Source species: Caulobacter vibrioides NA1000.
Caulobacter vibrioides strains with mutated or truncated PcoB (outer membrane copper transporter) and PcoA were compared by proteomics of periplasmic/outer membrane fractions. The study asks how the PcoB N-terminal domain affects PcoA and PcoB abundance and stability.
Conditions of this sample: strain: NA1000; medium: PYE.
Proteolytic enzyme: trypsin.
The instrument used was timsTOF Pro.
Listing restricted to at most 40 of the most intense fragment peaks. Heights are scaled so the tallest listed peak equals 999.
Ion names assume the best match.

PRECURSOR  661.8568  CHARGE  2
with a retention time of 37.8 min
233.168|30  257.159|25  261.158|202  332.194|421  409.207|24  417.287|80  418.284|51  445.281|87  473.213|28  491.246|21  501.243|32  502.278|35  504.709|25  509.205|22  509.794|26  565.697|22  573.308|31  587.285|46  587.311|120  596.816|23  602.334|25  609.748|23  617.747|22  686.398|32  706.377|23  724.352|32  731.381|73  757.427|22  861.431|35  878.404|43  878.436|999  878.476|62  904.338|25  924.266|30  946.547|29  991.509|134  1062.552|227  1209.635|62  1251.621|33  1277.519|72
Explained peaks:
233.168,a2
261.158,b2
332.194,b3
417.287,a4
445.281,b4
502.278,internal PGHPI
573.308,internal PGHPIA
587.311,y6
724.352,y7
878.436,y9
946.547,b9
991.509,y10
1062.552,y11
1209.635,y12
Call: IFAIPGHPIAGTE
Conf.: 99%
Chemical formula: C62H95N15O17 | Mass error: -3.0 ppm | Intensity explained: 74% | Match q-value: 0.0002 | Species: Caulobacter vibrioides | Observed mass: 1321.699 Da | Order not fixed by the main ion series: P5-G6, P8-I9, A10-E13